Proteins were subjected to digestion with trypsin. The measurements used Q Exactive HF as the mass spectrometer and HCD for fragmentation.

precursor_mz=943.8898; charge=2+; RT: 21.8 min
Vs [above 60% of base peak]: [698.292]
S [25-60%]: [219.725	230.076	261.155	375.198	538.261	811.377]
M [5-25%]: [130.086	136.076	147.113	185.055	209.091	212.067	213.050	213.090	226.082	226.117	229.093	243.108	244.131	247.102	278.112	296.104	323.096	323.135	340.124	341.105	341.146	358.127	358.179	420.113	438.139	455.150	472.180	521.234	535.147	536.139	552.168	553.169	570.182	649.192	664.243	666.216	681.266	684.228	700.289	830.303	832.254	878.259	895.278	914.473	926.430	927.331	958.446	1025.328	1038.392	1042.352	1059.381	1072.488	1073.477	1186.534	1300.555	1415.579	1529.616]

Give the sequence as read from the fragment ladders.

The uncharged mass of the precursor at m/z 943.8898 (2+) is 1885.765 Da.

Beginning at water plus a proton (19.018), read the y ions from the C-terminus:
y1 147.113: +128.095 = K
y2 261.155: +114.042 = N
y3 375.198: +114.043 = N
y4 538.261: +163.063 = Y
y5 698.292: +160.031 = C(+57.02)
y6 811.377: +113.085 = L/I
y7 958.446: +147.069 = F
y8 1072.488: +114.042 = N
y9 1186.534: +114.046 = N
End of the y ladder to MH+: 700.24 = residues left unassigned

b series, N-terminal end first, starting from the mass of a proton (1.007):
b2 230.076: +229.069 = a gap consistent with D + N
b4 472.180: +242.104 = a gap consistent with N + Q

Given the precursor mass, the b ion at 472.180 and the y ion at 1186.534 break bonds that are 229.07 apart: a gap consistent with D + N

Sequence with mass gaps: {229.069}{242.104}{229.07}NNFLC[+57.0215]YNNK. L stands for leucine or isoleucine, which have the same mass.

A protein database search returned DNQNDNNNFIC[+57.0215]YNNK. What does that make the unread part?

DN weighs 229.070, for the gap of 229.069.
QN weighs 242.102, for the gap of 242.104.
DN weighs 229.070, for the gap of 229.07.
Total: 1885.765 Da calculated, 1885.765 Da from the precursor.

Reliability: 0.99
What each peak is: y1-NH3 = 130.09; imm(Y) = 136.08; y1 = 147.11; b2-H2O = 212.07; b2-NH3 = 213.05; internal-NN = 229.09; b2 = 230.08; internal-NQ = 243.11; y2-NH3 = 244.13; y2 = 261.16; internal-YN = 278.11; b3-H2O = 340.12; b3-NH3 = 341.11; y3 = 375.20; b4-NH3 = 455.15; b4 = 472.18; y4-NH3 = 521.23; y4 = 538.26; b5-NH3 = 570.18; y5-NH3 = 681.27; b6-NH3 = 684.23; y5 = 698.29; y6 = 811.38; y7 = 958.45; b9-NH3 = 1059.38; y8 = 1072.49; y9 = 1186.53